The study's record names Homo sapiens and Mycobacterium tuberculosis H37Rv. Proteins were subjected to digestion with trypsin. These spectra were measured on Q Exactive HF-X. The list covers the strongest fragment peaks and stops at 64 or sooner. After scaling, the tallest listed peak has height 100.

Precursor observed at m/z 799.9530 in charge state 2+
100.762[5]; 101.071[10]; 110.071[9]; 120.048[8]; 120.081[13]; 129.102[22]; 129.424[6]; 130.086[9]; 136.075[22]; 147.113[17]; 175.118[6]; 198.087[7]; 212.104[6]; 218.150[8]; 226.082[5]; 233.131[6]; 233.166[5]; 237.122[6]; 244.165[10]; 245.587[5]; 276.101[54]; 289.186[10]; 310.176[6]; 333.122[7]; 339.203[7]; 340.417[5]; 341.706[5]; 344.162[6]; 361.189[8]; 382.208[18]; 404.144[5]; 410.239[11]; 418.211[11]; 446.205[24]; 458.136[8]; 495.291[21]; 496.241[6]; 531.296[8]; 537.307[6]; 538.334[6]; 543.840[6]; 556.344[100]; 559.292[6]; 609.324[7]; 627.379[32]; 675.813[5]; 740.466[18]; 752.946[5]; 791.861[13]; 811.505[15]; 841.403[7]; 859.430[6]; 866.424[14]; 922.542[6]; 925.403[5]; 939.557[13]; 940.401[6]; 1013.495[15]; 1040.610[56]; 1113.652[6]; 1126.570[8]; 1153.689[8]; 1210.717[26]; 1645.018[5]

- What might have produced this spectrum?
  AGM[+15.9949]IGITQALAPGLAAK (near certain, 99%)

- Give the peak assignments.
  101.071	a_2
129.102	y_1-H2O
130.086	y_1-NH3
147.113	y_1
212.104	b_3-CH4SO
218.150	y_2
276.101	b_3
289.186	y_3
339.203	int(LAPG)
382.208	b_5-CH4SO
410.239	int(PGLAA)
418.211	a_5
446.205	b_5
495.291	b_6-CH4SO
531.296	a_6
556.344	y_6
559.292	b_6
627.379	y_7
740.466	y_8
811.505	y_9
859.430	b_9
922.542	y_10-NH3
939.557	y_10
1040.610	y_11
1153.689	y_12
1210.717	y_13

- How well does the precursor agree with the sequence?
  Using the theoretical m/z of 799.9504, one obtains an error of +3.3 ppm.